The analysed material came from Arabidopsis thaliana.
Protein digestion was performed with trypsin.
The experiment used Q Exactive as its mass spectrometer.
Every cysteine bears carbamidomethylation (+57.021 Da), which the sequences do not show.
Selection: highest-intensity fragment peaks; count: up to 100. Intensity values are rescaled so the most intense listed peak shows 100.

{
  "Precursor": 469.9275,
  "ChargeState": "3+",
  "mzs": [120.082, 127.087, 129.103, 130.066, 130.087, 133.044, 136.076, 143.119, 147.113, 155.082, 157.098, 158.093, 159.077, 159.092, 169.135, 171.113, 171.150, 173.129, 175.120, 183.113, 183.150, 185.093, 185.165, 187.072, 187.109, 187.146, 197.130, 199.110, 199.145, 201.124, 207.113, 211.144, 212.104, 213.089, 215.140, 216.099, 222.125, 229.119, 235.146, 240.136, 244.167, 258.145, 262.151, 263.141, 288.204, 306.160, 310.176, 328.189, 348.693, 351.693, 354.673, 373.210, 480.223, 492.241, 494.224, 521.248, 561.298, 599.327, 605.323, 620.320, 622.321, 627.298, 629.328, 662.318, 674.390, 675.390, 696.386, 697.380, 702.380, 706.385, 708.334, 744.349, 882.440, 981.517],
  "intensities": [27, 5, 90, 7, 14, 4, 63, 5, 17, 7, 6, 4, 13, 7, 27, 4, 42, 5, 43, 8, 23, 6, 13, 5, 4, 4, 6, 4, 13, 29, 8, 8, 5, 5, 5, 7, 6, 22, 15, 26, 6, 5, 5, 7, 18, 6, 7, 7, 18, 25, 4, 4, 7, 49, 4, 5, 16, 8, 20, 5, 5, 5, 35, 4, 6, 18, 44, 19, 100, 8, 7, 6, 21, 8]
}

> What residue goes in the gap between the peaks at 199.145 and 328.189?
The peaks are 129.044 apart, matching glutamate (E) with residue mass 129.043.

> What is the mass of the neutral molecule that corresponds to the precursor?
It is 1406.761 Da, since (m/z − 1.00728) × 3 gives that value.

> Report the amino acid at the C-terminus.
Residue: arginine (R).

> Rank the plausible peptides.
VVEVVGEPTSVHR (secure)

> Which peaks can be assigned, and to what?
175.120: y1 | 599.327: y5 | 696.386: y6 | 348.693: y6++ | 882.440: y8 | 981.517: y9 | 605.323: y11++ | 199.145: b2 | 328.189: b3 | 158.093: y1-NH3 | 310.176: b3-H2O | 171.150: a2

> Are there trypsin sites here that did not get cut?
No site was missed.

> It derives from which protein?
Flowering locus K homology domain (FLK, Q9SR13), residues 328 to 340; number of other genes with the same peptide: 4.

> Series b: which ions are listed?
b2 and b3.

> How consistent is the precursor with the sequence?
The calculated value is m/z 469.9245, and the resulting error is +6.3 ppm.